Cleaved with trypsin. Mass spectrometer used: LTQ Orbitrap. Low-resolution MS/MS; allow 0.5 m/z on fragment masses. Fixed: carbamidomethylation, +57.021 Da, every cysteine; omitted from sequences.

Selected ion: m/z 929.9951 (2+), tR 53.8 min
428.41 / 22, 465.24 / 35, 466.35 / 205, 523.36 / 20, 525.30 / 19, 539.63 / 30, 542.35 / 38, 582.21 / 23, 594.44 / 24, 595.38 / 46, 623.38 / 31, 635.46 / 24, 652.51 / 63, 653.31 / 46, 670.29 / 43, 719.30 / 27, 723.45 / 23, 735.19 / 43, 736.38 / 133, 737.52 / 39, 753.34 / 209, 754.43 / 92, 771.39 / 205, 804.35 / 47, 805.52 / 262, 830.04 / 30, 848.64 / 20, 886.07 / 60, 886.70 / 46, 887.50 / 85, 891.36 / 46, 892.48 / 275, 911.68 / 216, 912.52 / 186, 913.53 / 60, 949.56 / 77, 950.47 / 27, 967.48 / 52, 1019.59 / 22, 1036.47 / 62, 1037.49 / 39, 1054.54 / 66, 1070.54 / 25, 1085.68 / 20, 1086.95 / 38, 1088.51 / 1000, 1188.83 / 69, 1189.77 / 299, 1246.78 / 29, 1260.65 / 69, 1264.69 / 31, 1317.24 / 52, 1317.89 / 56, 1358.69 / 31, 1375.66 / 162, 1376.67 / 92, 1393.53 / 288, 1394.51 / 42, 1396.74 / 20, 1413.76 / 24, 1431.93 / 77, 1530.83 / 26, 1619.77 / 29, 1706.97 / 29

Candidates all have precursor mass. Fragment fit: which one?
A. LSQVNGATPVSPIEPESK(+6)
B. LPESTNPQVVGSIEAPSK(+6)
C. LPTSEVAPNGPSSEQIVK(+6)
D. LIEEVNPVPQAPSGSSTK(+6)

Pick A, LSQVNGATPVSPIEPESK(+6).

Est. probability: 99%
Annotated peaks: 428.41 (b4); 466.35 (y4); 525.30 (b5-NH3); 542.35 (b5); 582.21 (b6-NH3); 652.51 (b7-H2O); 670.29 (b7); 753.34 (b8-H2O); 771.39 (b8); 805.52 (y7); 830.04 (y16²⁺); 892.48 (y8); 949.56 (b10-H2O); 967.48 (b10); 1036.47 (b11-H2O); 1054.54 (b11); 1070.54 (y10-H2O); 1088.51 (y10); 1189.77 (y11); 1246.78 (b13-H2O); 1260.65 (y12); 1264.69 (b13); 1317.89 (y13); 1375.66 (b14-H2O); 1393.53 (b14); 1394.51 (b14 M+1); 1413.76 (y14-H2O); 1431.93 (y14); 1530.83 (y15); 1619.77 (b16); 1706.97 (b17)